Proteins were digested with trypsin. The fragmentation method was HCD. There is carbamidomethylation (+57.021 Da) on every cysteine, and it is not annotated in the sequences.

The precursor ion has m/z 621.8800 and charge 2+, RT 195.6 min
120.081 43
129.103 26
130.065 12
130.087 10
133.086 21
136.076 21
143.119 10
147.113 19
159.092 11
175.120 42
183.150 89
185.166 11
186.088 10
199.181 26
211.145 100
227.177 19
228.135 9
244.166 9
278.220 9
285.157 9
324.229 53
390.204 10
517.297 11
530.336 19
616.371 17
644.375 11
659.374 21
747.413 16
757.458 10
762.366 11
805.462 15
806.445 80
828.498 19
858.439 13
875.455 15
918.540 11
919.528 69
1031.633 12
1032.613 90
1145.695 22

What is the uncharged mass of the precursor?
The m/z less the proton mass (1.00728), all multiplied by 2, is 1241.745 Da.

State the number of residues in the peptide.
Residue count: 10.

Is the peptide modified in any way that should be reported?
Yes, deamidation on Q9.

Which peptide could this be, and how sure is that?
- PLLIFEILQ[Deamidated]R	90%

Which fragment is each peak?
120.081: imm. F, 175.120: y1, 183.150: a2, 199.181: int(LL-CO), 211.145: b2, 227.177: int(LL), 324.229: b3, 390.204: int(IFE), 530.336: y4, 659.374: y5, 806.445: y6, 919.528: y7, 1032.613: y8, 1145.695: y9

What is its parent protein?
RNA polymerase II-associated protein 3 (RPAP3, Q9H6T3), residues 608 to 617.

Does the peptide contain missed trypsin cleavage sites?
None were missed.

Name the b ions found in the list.
b2 and b3.